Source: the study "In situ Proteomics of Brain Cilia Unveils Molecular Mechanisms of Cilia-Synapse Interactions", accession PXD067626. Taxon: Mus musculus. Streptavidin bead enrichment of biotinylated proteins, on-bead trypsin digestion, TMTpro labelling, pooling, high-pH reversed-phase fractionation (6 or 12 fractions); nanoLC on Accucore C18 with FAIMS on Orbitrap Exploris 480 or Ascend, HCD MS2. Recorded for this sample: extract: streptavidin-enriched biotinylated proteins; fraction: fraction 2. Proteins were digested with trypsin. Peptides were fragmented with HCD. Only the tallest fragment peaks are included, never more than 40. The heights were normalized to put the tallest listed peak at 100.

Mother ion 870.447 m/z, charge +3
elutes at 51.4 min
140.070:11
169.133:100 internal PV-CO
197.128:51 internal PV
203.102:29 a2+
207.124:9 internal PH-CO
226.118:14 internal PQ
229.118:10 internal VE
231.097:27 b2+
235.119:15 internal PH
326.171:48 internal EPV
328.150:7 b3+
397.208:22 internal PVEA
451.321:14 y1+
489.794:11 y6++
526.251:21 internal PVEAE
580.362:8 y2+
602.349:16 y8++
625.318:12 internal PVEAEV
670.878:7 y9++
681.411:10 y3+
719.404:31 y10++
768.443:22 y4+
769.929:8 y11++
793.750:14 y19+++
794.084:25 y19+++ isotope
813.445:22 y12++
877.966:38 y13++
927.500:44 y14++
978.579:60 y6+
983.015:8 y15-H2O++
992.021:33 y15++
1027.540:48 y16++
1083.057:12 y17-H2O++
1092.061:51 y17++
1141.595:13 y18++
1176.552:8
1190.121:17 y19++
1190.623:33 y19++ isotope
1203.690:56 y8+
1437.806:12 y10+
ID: TEPVEAEVESTPHPQPLSTEK(+304.21) (99%)
Intensity explained: 98%
Cleavages seen: 17 of 20
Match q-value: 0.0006
Source protein: Band 4.1-like protein 3 (Epb41l3, Q9WV92)
Location: 669-689
Stretches of unproven order: T1-E2, P14-Q15, P16-L17